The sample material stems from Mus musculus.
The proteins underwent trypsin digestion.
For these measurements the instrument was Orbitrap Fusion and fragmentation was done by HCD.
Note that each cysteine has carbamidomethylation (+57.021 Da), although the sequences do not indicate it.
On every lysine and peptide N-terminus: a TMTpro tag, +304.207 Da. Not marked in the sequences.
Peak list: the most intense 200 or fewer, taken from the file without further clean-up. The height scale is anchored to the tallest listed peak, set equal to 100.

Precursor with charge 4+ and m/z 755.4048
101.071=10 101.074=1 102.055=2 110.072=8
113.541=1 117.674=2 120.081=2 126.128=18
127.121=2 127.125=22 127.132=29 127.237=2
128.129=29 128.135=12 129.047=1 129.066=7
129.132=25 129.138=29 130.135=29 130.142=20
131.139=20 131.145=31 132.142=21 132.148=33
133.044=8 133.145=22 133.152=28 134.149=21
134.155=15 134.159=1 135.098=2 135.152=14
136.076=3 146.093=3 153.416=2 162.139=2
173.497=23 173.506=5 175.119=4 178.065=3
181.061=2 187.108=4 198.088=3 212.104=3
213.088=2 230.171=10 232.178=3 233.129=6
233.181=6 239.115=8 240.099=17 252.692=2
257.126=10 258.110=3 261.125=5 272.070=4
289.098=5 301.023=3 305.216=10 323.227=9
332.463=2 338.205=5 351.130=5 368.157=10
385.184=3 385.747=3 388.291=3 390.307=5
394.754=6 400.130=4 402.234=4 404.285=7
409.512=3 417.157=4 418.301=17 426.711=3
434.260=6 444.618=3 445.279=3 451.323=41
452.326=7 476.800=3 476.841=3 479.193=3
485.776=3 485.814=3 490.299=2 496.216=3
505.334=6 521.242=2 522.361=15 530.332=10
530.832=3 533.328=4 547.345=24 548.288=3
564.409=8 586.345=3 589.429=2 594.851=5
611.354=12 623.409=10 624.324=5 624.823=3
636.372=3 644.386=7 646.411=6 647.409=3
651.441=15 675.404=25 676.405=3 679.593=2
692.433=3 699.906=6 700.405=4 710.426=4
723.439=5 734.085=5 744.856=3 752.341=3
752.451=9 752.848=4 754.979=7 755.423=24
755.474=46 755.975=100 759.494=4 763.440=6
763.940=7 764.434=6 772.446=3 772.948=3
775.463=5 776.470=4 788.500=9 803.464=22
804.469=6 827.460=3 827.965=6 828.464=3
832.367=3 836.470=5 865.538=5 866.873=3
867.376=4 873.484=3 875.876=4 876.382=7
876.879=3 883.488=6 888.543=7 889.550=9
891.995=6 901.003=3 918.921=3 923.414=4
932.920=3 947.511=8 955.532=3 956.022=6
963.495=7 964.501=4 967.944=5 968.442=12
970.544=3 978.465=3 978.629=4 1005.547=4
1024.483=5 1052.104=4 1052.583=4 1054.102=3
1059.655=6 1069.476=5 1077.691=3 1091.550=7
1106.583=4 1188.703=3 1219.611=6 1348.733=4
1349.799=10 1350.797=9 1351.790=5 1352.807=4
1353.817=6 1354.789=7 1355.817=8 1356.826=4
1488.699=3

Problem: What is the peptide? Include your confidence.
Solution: LEQQCQQQQQQVEGLTHSLK (prob. 0.99)

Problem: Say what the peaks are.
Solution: 101.071 imm. Q, 102.055 imm. E, 110.072 imm. H, 126.128 reporter, 127.121 reporter, 127.125 reporter, 127.132 reporter, 128.129 reporter, 128.135 reporter, 129.132 reporter, 129.138 reporter, 130.135 reporter, 130.142 reporter, 131.139 reporter, 131.145 reporter, 132.142 reporter, 132.148 reporter, 133.044 imm. C(cam), 133.145 reporter, 133.152 reporter, 134.149 reporter, 134.155 reporter, 134.159 reporter, 135.152 reporter, 305.216 cleaved tag, 385.184 int. QQQ, 385.747 y4-18(2+), 390.307 a1, 394.754 y4(2+), 417.157 int. QQC, 418.301 b1, 445.279 y5(2+), 451.323 y1, 452.326 y1 isotope, 530.332 y7(2+), 530.832 y7(2+) isotope, 547.345 b2, 564.409 y2, 586.345 y8-17(2+), 594.851 y8(2+), 644.386 y9(2+), 651.441 y3, 675.404 b3, 676.405 b3 isotope, 699.906 y10-17(2+), 700.405 y10-17(2+) isotope, 763.440 y11-18(2+), 763.940 y11-17(2+), 772.446 y11(2+), 772.948 y11(2+) isotope, 788.500 y4, 803.464 b4, 804.469 b4 isotope, 827.965 y12-17(2+), 828.464 y12-17(2+) isotope, 836.470 y12(2+), 889.550 y5, 891.995 y13-17(2+), 955.532 y14-18(2+), 956.022 y14-17(2+), 963.495 b5, 964.501 b5 isotope, 1059.655 y7, 1091.550 b6, 1188.703 y8, 1219.611 b7